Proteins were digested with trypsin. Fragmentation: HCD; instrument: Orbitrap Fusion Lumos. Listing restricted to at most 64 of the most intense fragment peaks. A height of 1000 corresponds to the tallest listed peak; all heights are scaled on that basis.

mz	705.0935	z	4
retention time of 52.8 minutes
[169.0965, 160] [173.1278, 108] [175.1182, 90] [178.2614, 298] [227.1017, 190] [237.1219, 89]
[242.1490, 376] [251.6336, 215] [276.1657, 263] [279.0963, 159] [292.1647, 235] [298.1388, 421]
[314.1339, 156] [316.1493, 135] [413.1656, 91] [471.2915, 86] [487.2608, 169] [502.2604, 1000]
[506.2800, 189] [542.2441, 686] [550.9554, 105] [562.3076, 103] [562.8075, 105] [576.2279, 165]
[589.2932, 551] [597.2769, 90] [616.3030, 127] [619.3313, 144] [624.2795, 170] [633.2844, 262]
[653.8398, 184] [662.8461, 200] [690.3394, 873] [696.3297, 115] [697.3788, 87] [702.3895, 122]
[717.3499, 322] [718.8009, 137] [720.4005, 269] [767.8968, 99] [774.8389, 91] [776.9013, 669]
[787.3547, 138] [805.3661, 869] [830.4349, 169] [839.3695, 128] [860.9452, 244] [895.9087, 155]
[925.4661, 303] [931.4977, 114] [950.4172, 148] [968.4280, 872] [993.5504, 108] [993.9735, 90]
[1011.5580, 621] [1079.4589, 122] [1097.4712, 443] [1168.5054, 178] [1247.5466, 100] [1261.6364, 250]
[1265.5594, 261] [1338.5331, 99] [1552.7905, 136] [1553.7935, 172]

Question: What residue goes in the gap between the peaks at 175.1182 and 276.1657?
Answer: The peaks are 101.0475 apart, matching threonine (T) with residue mass 101.0477.

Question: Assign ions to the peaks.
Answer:
y1 +R 175.12
y2 +T 276.17
y4 +PE 502.26
y4 2+ 251.63
y5 +S 589.29
y6 +T 690.34
y7 +D 805.37
y8 +Y 968.43
y9 +E 1097.47
y10 +A 1168.51
y11 +P 1265.56
y11 2+ 633.28
b2 +YK 292.16
b9 1011.56
b9 2+ 506.28
b11 2+ +PE 619.33
b12 2+ +S 662.85
b14 +LD 1552.79
b14 2+ 776.90
b16 2+ +PA 860.95
b17 2+ +E 925.47
y7-H2O 787.35
y8-H2O 950.42
y9-H2O 1079.46
y11-H2O 1247.55
y11-H2O 2+ 624.28
b9-H2O 993.55
b12-H2O 2+ 653.84
b14-H2O 2+ 767.90
int PA 169.10
int PE 227.10
int YD 279.10
int PAE 298.14
int PES 314.13
int SLD 316.15
int DPAE 413.17
int PESLD 542.24
int PAEYD 576.23
b14 isotope 1553.79

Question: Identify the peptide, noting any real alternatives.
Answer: YKPSHLATLPESLDPAEYDTSPETR
Confidence in the match: high

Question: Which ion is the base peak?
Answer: m/z 502.2604 is assigned as y4, that is, the last 4 residues (PETR), charge 1+.

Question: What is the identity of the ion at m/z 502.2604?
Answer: At m/z 502.2604: y4, corresponding to the last 4 residues (PETR), charge 1+.